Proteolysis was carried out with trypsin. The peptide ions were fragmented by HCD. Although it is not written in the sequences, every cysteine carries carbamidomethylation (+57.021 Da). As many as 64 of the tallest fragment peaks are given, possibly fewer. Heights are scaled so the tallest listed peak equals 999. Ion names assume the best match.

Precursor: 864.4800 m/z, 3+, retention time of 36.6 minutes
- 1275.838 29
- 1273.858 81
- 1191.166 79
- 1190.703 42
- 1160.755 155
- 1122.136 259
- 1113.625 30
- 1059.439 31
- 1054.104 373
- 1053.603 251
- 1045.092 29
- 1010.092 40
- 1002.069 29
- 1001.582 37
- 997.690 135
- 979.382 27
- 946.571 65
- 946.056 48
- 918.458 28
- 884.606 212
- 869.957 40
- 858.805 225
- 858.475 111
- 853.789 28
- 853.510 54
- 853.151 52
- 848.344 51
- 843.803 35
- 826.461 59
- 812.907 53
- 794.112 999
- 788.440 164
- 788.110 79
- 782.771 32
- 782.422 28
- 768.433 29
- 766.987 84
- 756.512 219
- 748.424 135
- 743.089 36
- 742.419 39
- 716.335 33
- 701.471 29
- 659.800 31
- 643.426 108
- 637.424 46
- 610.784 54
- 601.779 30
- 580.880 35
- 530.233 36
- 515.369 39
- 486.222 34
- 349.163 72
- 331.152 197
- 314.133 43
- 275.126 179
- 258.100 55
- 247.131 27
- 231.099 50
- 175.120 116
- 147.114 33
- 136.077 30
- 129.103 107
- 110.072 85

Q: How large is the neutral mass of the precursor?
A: It is 2590.418 Da, since (m/z − 1.00728) × 3 gives that value.

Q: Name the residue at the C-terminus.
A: Residue: arginine (R).

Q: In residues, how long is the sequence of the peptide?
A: Length: 21 residues.

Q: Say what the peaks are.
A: 175.120 y_1; 515.369 y_4; 643.426 y_5; 756.512 y_6; 884.606 y_7; 997.690 y_8; 1160.755 y_9; 580.880 y_9^2; 637.424 y_10^2; 701.471 y_11^2; 766.987 y_12^2; 946.056 y_15^2; 1010.092 y_16^2; 1053.603 y_17^2; 1122.136 y_18^2; 748.424 y_18^3; 794.112 y_19^3; 826.461 y_20^3; 349.163 b_3; 486.222 b_4; 1059.439 b_9; 659.800 b_11^2; 716.335 b_12^2; 918.458 b_15^2; 1045.092 y_17-17^2; 1113.625 y_18-17^2; 331.152 b_3-18; 858.475 prec-18^3; 858.805 prec-17^3; 247.131 int(HH-28); 275.126 int(HH); 110.072 H immonium; 136.077 Y immonium; 1054.104 y_17^2+i

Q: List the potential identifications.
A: NPHHSQWGDMKLYLKLQIVKR
Chance of being right: 0.90